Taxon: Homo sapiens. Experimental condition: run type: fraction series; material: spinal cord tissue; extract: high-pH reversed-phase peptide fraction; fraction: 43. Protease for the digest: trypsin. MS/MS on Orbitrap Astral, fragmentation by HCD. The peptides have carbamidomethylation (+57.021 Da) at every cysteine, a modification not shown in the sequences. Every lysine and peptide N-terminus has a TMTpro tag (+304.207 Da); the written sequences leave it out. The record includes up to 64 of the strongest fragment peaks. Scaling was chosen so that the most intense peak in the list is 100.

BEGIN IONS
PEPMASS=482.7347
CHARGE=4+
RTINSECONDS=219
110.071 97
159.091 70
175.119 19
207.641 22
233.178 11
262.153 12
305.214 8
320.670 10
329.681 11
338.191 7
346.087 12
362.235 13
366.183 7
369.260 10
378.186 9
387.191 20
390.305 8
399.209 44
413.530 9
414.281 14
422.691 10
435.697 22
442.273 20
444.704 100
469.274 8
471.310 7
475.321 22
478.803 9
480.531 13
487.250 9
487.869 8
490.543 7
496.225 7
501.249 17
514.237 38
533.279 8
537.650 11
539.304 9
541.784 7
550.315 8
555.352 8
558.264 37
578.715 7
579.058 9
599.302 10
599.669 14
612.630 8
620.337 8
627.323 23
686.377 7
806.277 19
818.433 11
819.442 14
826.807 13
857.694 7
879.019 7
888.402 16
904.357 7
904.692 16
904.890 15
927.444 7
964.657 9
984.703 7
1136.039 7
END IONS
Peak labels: b5^2+ = 444.704, immonium H = 110.071, immonium W = 159.091, y3 = 399.209, y4 = 514.237, b7^2+ = 558.264, y5 = 627.323, b5-H2O^2+ = 435.697, b1 = 442.273, b4^2+ = 387.191, y1 = 175.119, b6^2+ = 501.249, b5 = 888.402, a1 = 414.281, y2 = 262.153, int. DDD = 346.087, b3^2+ = 329.681, b3-H2O^2+ = 320.670, b4-H2O^2+ = 378.186, tag ion = 305.214, y12^3+ = 496.225, y7 = 927.444
Candidates, best first:
* HTDDDLNWLDHSR (confidence 99%)
PTMs: only the fixed ones
Monoisotopic mass: 1926.9145 Da
Error: -2.5 ppm
Cleavages seen: 11 of 12
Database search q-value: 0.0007
Protein match: Talin-2 (TLN2, Q9Y4G6)
Residues: 168-180
Measured neutral mass: 1926.910 Da
Residues the ladder does not order: T2-D3